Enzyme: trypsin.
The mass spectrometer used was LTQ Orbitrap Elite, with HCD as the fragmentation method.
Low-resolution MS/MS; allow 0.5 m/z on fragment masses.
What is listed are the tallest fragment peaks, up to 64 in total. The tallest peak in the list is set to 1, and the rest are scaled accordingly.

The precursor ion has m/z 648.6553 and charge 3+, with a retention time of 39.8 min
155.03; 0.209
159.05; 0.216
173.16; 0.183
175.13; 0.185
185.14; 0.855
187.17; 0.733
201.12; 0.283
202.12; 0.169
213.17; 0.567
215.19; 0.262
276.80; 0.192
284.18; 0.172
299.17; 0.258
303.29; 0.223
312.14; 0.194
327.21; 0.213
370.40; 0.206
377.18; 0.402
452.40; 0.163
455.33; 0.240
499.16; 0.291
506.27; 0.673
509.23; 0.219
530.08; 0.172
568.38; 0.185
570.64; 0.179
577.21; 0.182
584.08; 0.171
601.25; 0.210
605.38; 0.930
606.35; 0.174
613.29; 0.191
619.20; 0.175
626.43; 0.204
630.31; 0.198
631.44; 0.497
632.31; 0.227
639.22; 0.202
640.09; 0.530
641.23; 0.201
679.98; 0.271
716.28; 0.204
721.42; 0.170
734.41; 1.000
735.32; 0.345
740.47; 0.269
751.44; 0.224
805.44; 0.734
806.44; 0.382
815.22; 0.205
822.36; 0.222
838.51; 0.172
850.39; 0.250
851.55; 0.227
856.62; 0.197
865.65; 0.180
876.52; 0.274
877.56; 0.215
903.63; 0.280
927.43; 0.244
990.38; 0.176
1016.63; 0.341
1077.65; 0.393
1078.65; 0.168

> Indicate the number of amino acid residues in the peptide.
Length: 17 residues.

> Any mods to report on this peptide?
No reportable modification.

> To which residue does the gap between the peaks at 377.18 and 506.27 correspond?
The gap comes to 129.09. The residue that fits is glutamate (E), residue mass 129.04.

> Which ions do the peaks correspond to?
175.13 [y1 +R] | 377.18 [y3 +AM] | 506.27 [y4 +E] | 605.38 [y5 +V] | 303.29 [y5++] | 734.41 [y6 +E] | 805.44 [y7 +A] | 1077.65 [y10 +SNA] | 213.17 [b2 +VI] | 570.64 [b10++] | 721.42 [b6-H2O] | 185.14 [a2] | 876.52 [y8 or b16-H2O++] | 606.35 [y5 iso1] | 735.32 [y6 iso1] | 806.44 [y7 iso1] | 1078.65 [y10 iso1]

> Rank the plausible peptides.
VIYYTVQSNAAEVEAMR
Estimated confidence: firm, 99%

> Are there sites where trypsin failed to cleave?
There are none.

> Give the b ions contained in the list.
b2 and b10.

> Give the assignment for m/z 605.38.
Identity of m/z 605.38: y5 - the last 5 residues (VEAMR), charge 1+.

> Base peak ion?
You are looking at y6 at m/z 734.41, which corresponds to the last 6 residues (EVEAMR), charge 1+.